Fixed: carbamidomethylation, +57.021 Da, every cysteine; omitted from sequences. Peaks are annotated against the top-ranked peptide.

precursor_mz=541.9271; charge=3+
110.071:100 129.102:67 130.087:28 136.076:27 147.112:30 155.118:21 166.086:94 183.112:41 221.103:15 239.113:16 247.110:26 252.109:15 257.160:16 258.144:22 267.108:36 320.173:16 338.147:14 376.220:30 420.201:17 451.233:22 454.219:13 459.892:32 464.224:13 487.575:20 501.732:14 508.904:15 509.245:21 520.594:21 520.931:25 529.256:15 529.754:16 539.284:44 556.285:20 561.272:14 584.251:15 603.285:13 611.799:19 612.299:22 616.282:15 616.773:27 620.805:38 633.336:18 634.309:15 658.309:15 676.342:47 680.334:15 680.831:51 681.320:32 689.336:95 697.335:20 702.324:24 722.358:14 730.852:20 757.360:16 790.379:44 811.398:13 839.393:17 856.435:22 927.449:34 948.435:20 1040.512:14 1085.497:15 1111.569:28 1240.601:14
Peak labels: {"y1-18": 129.102, "y1-17": 130.087, "imm. Y": 136.076, "y1": 147.112, "b9^2+": 561.272, "b10-18^2+": 616.282, "b10-17^2+": 616.773, "y11-17^2+": 658.309, "b5": 676.342, "y8": 948.435}
Matches: {"KYNNRCLDGQPMK": 0.75}
Observed mass: 1622.759 Da

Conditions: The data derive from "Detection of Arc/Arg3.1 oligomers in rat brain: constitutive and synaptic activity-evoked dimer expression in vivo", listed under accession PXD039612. Biological source: Rattus norvegicus. Cleaved with trypsin. Note that the data were acquired on Orbitrap Exploris 480 with HCD fragmentation.